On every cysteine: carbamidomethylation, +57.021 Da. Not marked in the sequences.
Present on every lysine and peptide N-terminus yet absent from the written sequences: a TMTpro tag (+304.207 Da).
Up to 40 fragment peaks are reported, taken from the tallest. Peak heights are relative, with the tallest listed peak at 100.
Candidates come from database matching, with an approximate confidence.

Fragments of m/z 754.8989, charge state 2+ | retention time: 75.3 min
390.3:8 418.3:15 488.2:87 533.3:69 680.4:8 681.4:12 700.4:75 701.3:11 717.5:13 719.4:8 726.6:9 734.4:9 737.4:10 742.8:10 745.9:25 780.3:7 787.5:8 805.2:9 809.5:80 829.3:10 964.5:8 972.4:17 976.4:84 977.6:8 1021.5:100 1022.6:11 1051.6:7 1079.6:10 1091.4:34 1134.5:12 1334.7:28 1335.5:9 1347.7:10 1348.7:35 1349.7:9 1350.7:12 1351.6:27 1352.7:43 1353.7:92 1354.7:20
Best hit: LDFEPDLAER
Match confidence: confident, 99%
Competing matches: none
Modifications: only the fixed ones
Elemental formula: C61[13C]7H106N14[15N]2O22
Calculated monoisotopic mass: 1507.7843 Da
Error: -0.7 ppm
Share of listed intensity explained: 63%
Assigned peaks: {"488.2": "y4+", "700.4": "y6+ +PD", "829.3": "y7+ +E", "976.4": "y8+ +F", "1091.4": "y9+ +D", "418.3": "b1+ +L", "533.3": "b2+ +D", "680.4": "b3+ +F", "809.5": "b4+ +E", "1021.5": "b6+ +PD", "1134.5": "b7+ +L", "1334.7": "b9+ +AE", "390.3": "a1+", "745.9": "precursor-H2O++", "701.3": "y6+ 13C", "977.6": "y8+ 13C", "1022.6": "b6+ 13C"}

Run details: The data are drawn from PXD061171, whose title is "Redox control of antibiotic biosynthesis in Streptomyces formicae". Derived from Streptomyces formicae. Sample conditions: material: whole-cell biomass; medium: SFM agar; time: 5 days growth. The protease here was trypsin. Instrument: Orbitrap Eclipse; fragmentation: CID. Fragment tolerance: 0.5 m/z.